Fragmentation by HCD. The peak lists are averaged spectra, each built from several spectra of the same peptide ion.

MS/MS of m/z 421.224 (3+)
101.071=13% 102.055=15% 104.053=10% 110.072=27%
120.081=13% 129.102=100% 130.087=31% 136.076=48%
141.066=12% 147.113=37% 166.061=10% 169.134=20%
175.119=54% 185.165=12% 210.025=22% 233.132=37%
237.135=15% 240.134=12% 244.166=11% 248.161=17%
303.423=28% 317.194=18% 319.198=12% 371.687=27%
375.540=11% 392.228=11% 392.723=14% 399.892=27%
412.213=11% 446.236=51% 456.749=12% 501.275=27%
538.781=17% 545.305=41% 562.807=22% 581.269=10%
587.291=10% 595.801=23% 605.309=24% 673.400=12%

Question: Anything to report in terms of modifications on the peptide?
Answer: Yes: oxidation on M1.

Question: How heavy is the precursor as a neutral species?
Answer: Evaluating 3 × (m/z − 1.00728) gives 1260.650 Da.

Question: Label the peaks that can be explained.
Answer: y1 at 175.119; y3 at 317.194; y4 at 446.236; y5 at 545.305; y6 at 673.400; y9++ at 501.275; y7-H2O++ at 392.228; y7-NH3++ at 392.723; y8-H2O++ at 456.749; a2 at 233.132; precursor-CH4SO+++ at 399.892; imm Q at 101.071; imm E at 102.055; imm M at 104.053

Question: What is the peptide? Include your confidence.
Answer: M(+15.99)LAEQKVEAAR [almost certain]